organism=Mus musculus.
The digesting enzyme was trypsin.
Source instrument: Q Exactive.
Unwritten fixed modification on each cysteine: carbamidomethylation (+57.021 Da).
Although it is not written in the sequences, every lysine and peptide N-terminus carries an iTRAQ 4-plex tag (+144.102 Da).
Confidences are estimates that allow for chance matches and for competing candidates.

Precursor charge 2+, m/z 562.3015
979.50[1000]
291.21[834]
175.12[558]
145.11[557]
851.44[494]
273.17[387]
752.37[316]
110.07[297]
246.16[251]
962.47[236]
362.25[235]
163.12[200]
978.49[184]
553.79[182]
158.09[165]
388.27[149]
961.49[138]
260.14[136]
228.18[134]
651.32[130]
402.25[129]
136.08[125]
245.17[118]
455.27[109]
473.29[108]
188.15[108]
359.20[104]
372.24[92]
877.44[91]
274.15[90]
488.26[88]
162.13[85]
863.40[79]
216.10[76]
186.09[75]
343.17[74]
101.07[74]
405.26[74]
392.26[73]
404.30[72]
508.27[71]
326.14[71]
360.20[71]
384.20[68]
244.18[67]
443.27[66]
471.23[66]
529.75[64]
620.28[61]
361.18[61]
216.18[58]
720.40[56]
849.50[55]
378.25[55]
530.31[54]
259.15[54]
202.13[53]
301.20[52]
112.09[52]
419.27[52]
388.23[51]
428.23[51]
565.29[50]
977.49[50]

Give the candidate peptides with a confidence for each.
1) QVTYQGQR - 0.99

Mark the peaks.
101.07 imm Q | 112.09 imm R-NH3 | 136.08 imm Y | 145.11 cleaved tag | 158.09 y1-NH3 | 175.12 y1 | 245.17 a1 | 273.17 b1 | 343.17 y3-NH3 | 360.20 y3 | 372.24 b2 | 455.27 b3-H2O | 471.23 y4-NH3 | 473.29 b3 | 488.26 y4 | 553.79 prec-NH3++ | 651.32 y5 | 752.37 y6 | 851.44 y7

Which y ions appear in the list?
y1, y3, y4, y5, y6 and y7.

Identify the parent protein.
Calpain-1 catalytic subunit (Capn1, O35350), residues 281 to 288.

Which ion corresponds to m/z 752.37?
The peak at m/z 752.37 comes from y6, that is, the last 6 residues (TYQGQR), charge 1+.